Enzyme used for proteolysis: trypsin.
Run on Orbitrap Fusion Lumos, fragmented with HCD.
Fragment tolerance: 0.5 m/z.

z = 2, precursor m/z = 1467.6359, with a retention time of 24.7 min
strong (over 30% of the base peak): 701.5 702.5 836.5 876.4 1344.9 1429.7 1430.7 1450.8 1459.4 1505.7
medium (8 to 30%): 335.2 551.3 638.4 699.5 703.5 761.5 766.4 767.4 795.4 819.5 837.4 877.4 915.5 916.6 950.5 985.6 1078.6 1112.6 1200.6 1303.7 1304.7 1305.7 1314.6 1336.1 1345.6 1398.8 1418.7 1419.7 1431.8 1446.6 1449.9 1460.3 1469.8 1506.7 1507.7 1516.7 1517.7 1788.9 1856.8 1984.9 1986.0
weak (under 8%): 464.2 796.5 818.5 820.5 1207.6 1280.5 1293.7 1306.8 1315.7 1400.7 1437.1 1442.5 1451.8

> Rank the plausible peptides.
MDEQTRDPNLNDSPNEQNPTSSESTK [0.99]

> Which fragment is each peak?
335.2 y3
464.2 y4
551.3 y5
638.4 y6
761.5 b6
818.5 y8-H2O
836.5 y8
837.4 y8+i
876.4 b7
877.4 b7+i
915.5 y17-H2O(2+)
950.5 y9
1078.6 y10
1200.6 b10
1207.6 y11
1280.5 y23(2+)
1303.7 y12-H2O
1304.7 y12-NH3
1305.7 y12-NH3+i
1314.6 b11
1315.7 b11+i
1344.9 y24(2+)
1400.7 y13-H2O
1418.7 y13
1419.7 y13+i
1429.7 b12
1430.7 b12+i
1505.7 y14
1506.7 y14+i
1516.7 b13
1517.7 b13+i
1856.8 b16
1984.9 b17
1986.0 b17+i